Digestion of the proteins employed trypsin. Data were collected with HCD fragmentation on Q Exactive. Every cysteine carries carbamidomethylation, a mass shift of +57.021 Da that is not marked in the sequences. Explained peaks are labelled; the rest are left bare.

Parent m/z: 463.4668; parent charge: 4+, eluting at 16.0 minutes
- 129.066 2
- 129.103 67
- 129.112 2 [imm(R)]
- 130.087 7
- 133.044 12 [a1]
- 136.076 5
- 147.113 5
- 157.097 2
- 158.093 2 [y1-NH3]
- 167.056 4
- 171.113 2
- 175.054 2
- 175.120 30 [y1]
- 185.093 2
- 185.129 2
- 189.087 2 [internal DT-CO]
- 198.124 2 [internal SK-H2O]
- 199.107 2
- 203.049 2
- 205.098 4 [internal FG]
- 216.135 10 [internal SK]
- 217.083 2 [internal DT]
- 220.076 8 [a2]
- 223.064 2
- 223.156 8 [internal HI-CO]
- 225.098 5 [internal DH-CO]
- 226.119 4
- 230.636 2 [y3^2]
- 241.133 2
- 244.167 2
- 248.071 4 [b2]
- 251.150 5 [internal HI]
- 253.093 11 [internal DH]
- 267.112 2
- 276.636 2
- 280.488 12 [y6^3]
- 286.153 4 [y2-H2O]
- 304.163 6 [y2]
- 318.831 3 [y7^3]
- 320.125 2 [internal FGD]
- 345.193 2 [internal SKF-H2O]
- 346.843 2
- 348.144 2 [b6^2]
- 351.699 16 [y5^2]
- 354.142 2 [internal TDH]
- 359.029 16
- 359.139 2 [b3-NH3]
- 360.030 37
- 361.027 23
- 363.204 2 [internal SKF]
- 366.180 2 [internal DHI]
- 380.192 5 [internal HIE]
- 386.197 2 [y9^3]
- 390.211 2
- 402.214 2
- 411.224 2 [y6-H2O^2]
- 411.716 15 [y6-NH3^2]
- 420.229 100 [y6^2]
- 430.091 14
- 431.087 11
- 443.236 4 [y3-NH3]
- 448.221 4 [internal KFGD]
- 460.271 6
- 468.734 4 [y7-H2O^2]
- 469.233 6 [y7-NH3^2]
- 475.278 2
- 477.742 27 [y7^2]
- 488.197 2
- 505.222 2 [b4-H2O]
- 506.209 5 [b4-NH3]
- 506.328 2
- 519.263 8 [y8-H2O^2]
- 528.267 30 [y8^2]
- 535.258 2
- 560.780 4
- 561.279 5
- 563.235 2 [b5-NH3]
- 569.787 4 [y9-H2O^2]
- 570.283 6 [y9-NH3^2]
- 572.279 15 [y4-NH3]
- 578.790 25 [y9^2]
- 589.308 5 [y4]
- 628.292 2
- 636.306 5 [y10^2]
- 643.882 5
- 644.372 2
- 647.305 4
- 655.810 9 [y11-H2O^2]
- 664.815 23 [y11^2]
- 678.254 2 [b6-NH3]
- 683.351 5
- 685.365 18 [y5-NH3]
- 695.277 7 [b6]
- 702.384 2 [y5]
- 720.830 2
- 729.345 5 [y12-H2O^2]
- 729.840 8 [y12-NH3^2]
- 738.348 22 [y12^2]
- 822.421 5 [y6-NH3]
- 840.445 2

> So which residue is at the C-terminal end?
Arginine, written R.

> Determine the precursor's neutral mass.
From (m/z − 1.00728) × 4 we get 1849.838 Da.

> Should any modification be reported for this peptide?
No.

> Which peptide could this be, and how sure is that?
CSKFGDTTDHIERER
P(correct): 99%